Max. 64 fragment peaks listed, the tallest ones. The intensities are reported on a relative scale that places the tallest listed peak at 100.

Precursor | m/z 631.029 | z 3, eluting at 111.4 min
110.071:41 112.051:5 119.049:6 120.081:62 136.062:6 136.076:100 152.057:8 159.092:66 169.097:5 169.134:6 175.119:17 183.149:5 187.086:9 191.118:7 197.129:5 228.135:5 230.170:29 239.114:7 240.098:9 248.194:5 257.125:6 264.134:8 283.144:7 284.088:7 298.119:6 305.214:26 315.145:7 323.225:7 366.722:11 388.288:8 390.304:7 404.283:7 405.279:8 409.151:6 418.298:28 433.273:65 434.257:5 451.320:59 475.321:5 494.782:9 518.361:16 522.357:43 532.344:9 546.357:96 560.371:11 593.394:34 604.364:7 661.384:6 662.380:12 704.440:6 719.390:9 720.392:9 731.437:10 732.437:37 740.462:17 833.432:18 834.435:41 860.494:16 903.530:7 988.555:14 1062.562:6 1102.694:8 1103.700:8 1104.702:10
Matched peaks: 451.320 is y1 +K(+304.21), 522.357 is y2 +A, 593.394 is y3 +A, 740.462 is y4 +F, 903.530 is y5 +Y, 433.273 is b1 +(+304.21)-Q, 546.357 is b2 +I, 732.437 is b3 +W, 860.494 is b4 +Q, 988.555 is b5 +Q, 405.279 is a1, 518.361 is a2, 704.440 is a3, 257.125 is int(QQ), 315.145 is int(WQ), 120.081 is imm F, 136.076 is imm Y, 159.092 is imm W, 305.214 is cleaved tag
Candidates:
#1 (+304.21)-QIWQQYFAAK(+304.21) - 99%
Mods: a TMTpro tag on the N-terminus and a TMTpro tag on K10 | Monoisotopic mass: 1890.0649 Da | Bond coverage: 9 of 9 | Protein's organism: Homo sapiens | Measured neutral mass: 1890.065 Da | Order not shown by the fragments: none

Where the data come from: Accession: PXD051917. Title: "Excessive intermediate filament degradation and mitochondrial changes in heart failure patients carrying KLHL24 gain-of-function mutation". Species of origin: Homo sapiens. The digesting enzyme was trypsin. Acquisition details: instrument Orbitrap Exploris 480, fragmentation HCD.